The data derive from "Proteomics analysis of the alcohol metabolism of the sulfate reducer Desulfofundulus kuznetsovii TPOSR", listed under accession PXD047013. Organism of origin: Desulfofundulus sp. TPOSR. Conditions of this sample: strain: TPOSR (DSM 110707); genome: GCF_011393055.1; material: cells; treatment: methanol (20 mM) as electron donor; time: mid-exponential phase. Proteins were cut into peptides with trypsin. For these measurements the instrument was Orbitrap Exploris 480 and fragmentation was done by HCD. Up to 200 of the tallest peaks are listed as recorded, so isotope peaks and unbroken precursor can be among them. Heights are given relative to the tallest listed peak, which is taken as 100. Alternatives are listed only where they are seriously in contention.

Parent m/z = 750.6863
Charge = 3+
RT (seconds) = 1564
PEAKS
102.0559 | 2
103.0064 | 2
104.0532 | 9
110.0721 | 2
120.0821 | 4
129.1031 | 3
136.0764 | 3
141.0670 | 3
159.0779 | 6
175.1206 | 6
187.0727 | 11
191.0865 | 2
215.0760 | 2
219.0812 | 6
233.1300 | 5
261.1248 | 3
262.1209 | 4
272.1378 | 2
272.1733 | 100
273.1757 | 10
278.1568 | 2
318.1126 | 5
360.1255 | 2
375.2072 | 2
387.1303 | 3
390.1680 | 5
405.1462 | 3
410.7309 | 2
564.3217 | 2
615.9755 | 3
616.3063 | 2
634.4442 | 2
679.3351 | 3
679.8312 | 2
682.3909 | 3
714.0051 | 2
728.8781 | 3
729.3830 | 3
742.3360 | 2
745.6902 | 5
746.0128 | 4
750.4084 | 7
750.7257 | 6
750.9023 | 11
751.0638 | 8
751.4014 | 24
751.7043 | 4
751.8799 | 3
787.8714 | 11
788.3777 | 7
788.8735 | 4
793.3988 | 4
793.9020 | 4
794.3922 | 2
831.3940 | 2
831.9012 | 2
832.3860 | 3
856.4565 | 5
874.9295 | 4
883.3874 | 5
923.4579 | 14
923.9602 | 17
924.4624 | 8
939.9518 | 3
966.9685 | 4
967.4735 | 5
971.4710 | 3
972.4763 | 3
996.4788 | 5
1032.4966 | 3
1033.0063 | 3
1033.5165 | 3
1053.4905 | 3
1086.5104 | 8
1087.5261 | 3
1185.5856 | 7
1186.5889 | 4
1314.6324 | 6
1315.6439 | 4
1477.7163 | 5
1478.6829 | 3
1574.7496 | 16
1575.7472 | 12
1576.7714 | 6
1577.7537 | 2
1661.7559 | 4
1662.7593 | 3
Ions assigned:
* 102.0559 = E immonium
* 104.0532 = M immonium
* 136.0764 = Y immonium
* 159.0779 = a2
* 175.1206 = y1
* 187.0727 = b2
* 191.0865 = int(MS-CO)
* 219.0812 = int(MS)
* 233.1300 = int(PY-CO)
* 261.1248 = int(PY)
* 272.1378 = int(RD)
* 272.1733 = y2
* 273.1757 = y2+i
* 318.1126 = b3
* 387.1303 = b4-H2O
* 390.1680 = int(PYE)
* 405.1462 = b4
* 564.3217 = y10^2
* 679.3351 = y12^2
* 679.8312 = y12^2+i
* 682.3909 = int(PSIIRD)
* 728.8781 = y13^2
* 729.3830 = y13^2+i
* 793.3988 = y14^2
* 793.9020 = y14^2+i
* 874.9295 = y15^2
* 923.4579 = y16^2
* 923.9602 = y16^2+i
* 924.4624 = y16^2+2i
* 966.9685 = y17^2
* 967.4735 = y17^2+i
* 1032.4966 = y18^2
* 1033.0063 = y18^2+i
* 1033.5165 = y18^2+2i
First choice: GEMSPYEVDDSSPSIIRDPR
Est. probability: 99%
PTMs: none | Calculated monoisotopic mass: 2249.0270 Da | Intensity explained: 52% | Bond coverage: 10 of 19 | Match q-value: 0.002